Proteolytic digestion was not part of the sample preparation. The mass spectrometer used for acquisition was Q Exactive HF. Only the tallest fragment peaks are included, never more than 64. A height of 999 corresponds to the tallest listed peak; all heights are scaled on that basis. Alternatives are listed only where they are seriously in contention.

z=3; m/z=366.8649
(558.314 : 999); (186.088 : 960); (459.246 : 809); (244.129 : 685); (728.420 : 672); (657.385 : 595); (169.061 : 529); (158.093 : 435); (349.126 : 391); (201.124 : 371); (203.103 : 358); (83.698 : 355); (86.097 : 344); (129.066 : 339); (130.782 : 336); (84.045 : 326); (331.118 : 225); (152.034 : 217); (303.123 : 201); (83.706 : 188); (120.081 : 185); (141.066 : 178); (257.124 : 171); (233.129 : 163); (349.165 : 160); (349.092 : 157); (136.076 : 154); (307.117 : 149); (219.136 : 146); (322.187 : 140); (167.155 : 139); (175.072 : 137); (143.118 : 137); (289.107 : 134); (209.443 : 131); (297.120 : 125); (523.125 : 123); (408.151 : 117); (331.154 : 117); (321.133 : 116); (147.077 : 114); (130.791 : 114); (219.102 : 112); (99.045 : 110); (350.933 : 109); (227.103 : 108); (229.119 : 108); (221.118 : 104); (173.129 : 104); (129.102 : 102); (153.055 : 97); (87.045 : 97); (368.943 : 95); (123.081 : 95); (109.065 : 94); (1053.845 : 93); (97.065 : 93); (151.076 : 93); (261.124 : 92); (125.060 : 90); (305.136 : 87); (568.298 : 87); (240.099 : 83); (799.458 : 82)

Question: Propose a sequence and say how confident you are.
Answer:
1. GQNAAVVHRF, probability 0.99

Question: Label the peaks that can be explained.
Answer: 84.045 [Q-NH3 immonium] | 120.081 [F immonium] | 158.093 [a2] | 169.061 [b2-NH3] | 186.088 [b2] | 257.124 [internal NAA] | 322.187 [y2] | 459.246 [y3] | 558.314 [y4] | 657.385 [y5] | 728.420 [y6] | 799.458 [y7]

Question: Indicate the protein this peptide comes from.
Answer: Torsin-1A-interacting protein 1 (TOR1AIP1, Q5JTV8), residues 472 to 481.

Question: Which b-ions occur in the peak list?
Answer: b2.

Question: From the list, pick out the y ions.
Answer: y2, y3, y4, y5, y6 and y7.